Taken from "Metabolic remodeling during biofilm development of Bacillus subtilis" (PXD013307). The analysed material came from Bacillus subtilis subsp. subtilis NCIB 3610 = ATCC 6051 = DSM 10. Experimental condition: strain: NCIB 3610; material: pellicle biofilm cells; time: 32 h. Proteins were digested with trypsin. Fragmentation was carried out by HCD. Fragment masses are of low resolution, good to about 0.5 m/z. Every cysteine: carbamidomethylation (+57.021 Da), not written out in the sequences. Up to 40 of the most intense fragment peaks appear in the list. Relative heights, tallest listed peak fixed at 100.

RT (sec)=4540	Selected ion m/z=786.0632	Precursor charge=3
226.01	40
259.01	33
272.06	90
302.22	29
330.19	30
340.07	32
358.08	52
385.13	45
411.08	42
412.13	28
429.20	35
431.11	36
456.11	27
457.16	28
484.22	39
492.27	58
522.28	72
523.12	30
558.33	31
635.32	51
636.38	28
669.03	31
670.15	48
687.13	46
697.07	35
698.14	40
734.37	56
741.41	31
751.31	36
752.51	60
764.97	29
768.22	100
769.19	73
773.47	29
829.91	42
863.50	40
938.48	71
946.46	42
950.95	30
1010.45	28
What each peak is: y2 +PR at 272.06, y3 +L at 385.13, y4 +H at 522.28, y5 +L at 635.32, y6 +V at 734.37, y7 +E at 863.50, y8 +M(ox) at 1010.45, y12²⁺ at 773.47, y13²⁺ +L at 829.91, y15²⁺ +EI at 950.95, y18³⁺ +PQE at 752.51, b4 at 456.11, y4 isotope at 523.12, y5 isotope at 636.38
Candidate: TPQEEILCDLFM(ox)EVLHLPR
Posterior probability: 99%
Competing matches: n/a
Modifications: oxidation on M12 | Elemental formula: C104H166N26O32S2 | Monoisotopic mass: 2355.1603 Da | Bonds covered: 11 of 18 | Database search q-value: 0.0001 | Protein: Dimodular nonribosomal peptide synthase (dhbF, P45745) | Location: 2039-2057 | Order taken from the database: P2-E4, E5-I6, C8-F11, P18-R19